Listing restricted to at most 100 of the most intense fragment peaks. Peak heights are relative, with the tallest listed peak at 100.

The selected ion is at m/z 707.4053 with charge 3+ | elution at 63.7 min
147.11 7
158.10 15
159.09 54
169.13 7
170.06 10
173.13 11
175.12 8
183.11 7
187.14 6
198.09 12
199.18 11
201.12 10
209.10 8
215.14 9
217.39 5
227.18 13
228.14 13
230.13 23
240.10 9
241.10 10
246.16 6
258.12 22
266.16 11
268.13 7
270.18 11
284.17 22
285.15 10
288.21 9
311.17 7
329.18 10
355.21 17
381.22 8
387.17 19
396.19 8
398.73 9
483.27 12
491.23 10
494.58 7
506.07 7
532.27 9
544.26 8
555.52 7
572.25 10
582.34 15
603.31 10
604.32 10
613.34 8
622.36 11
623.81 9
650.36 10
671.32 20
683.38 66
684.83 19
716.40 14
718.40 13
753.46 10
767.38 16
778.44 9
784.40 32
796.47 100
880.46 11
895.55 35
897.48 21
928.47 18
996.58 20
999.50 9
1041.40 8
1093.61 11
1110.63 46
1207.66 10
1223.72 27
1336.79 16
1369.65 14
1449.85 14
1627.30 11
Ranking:
  WAEQGVLLLNTVLTVQAHK 99%
Modifications: none; Chemical formula: C97H158N26O27; Calculated monoisotopic mass: 2119.1790 Da; Precursor mass error: +7.1 ppm; Intensity explained: 69%; Cleavages seen: 16 of 18; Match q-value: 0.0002; Neutral mass: 2119.194 Da
Fragment annotation: y(1) at 147.11; immonium W at 159.09; internal TV-CO at 173.13; internal TV-H2O at 183.11; internal LT-CO at 187.14; internal LL-CO at 199.18; internal TV at 201.12; internal AH at 209.10; internal LT at 215.14; internal LL at 227.18; internal LN at 228.14; a(2) at 230.13; b(2) at 258.12; y(2)-H2O at 266.16; internal GVL at 270.18; y(2) at 284.17; internal QGV at 285.15; internal LNT-H2O at 311.17; internal LNT at 329.18; y(3) at 355.21; b(3) at 387.17; y(7)^2 at 398.73; y(4) at 483.27; b(5) at 572.25; y(5) at 582.34; b(6) at 671.32; y(6) at 683.38; b(7)-NH3 at 767.38; b(7) at 784.40; y(7) at 796.47; b(8)-NH3 at 880.46; y(8) at 895.55; b(8) at 897.48; y(9) at 996.58; y(10)-NH3 at 1093.61; y(10) at 1110.63; b(11)-H2O at 1207.66; y(11) at 1223.72; y(12) at 1336.79

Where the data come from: Species in the dataset: Anaerostipes caccae and Pseudoramibacter alactolyticus. Enzyme: trypsin. MS instrument: Q Exactive | fragmentation: HCD.